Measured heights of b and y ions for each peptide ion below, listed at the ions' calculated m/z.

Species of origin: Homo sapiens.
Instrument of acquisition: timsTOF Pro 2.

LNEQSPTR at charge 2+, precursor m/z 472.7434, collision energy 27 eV
> 373.219 100 y(3);
> 460.251 70 y(4);
> 588.310 70 y(5);
> 717.353 40 y(6);
> 831.396 70 y(7)

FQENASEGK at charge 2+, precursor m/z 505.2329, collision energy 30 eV
> 276.134 5 b(2);
> 333.177 28 y(3);
> 405.177 14 b(3);
> 420.209 12 y(4);
> 491.246 23 y(5);
> 519.220 22 b(4);
> 590.257 12 b(5);
> 605.289 67 y(6);
> 734.332 100 y(7);
> 806.332 6 b(7);
> 862.390 12 y(8)

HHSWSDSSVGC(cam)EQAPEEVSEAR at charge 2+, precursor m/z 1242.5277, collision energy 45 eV
> 246.156 32 y(2);
> 275.125 50 b(2);
> 362.157 34 b(3);
> 375.199 100 y(3);
> 462.231 61 y(4);
> 561.299 44 y(5);
> 750.295 13 b(6);
> 837.327 48 b(7);
> 916.437 27 y(8);
> 1244.575 50 y(11)

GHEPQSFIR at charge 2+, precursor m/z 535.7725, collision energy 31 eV
> 195.088 17 b(2);
> 324.130 40 b(3);
> 435.271 8 y(3);
> 522.303 20 y(4);
> 549.242 20 b(5);
> 650.362 16 y(5);
> 747.415 100 y(6);
> 876.457 34 y(7)

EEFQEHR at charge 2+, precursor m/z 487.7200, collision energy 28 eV
> 259.092 38 b(2);
> 312.178 50 y(2);
> 441.220 63 y(3);
> 569.279 55 y(4);
> 663.262 34 b(5);
> 716.347 100 y(5);
> 845.390 21 y(6)

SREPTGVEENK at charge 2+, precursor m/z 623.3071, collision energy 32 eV
> 261.156 87 y(2);
> 373.183 66 b(3);
> 390.198 36 y(3);
> 470.236 31 b(4);
> 519.241 37 y(4);
> 571.283 51 b(5);
> 628.305 98 b(6);
> 675.331 33 y(6);
> 727.373 61 b(7);
> 856.416 100 b(8);
> 873.431 37 y(8);
> 985.458 21 b(9);
> 1002.474 61 y(9);
> 1099.501 46 b(10)

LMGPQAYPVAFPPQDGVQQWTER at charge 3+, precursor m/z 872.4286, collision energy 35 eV
> 473.741 54 y(7)^2;
> 591.289 12 y(4);
> 598.302 38 b(6);
> 672.321 34 y(11)^2;
> 719.347 23 y(5);
> 720.847 100 y(12)^2;
> 761.365 24 b(7);
> 847.406 37 y(6);
> 927.960 27 y(16)^2;
> 957.486 11 b(9);
> 1003.496 22 y(8);
> 1009.492 37 y(17)^2;
> 1028.523 10 b(10);
> 1175.592 39 b(11)

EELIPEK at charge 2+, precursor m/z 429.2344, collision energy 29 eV
> 259.092 30 b(2);
> 276.155 37 y(2);
> 372.177 22 b(3);
> 373.208 100 y(3);
> 486.292 35 y(4);
> 599.376 19 y(5)

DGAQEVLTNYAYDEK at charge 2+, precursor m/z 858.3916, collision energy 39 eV
> 391.182 18 y(3);
> 501.194 55 b(5);
> 554.246 38 y(4);
> 600.262 46 b(6);
> 625.283 100 y(5);
> 713.346 20 b(7);
> 814.394 70 b(8);
> 902.389 45 y(7);
> 1003.437 45 y(8);
> 1116.521 86 y(9)

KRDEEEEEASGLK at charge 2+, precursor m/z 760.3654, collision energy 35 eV
> 400.230 100 b(3);
> 404.250 39 y(4);
> 475.287 91 y(5);
> 604.330 41 y(6);
> 658.315 19 b(5);
> 916.401 20 b(7);
> 1045.443 41 b(8)

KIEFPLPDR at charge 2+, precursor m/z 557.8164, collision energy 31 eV
> 242.186 32 b(2);
> 371.229 44 b(3);
> 387.199 18 y(3);
> 500.283 15 y(4);
> 518.297 39 b(4);
> 597.336 100 y(5);
> 615.350 5 b(5);
> 728.434 14 b(6);
> 744.404 39 y(6);
> 873.446 63 y(7);
> 940.514 12 b(8);
> 986.531 9 y(8)

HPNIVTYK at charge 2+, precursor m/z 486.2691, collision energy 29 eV
> 235.119 67 b(2);
> 310.176 39 y(2);
> 349.162 55 b(3);
> 411.224 81 y(3);
> 462.246 60 b(4);
> 510.292 66 y(4);
> 561.314 15 b(5);
> 623.376 33 y(5);
> 662.362 60 b(6);
> 737.419 18 y(6);
> 834.472 100 y(7)

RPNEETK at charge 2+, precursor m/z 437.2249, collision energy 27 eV
> 248.160 57 y(2);
> 254.161 53 b(2);
> 368.204 62 b(3);
> 377.203 13 y(3);
> 497.247 99 b(4);
> 506.246 24 y(4);
> 626.289 100 b(5);
> 717.341 38 y(6);
> 727.337 23 b(6)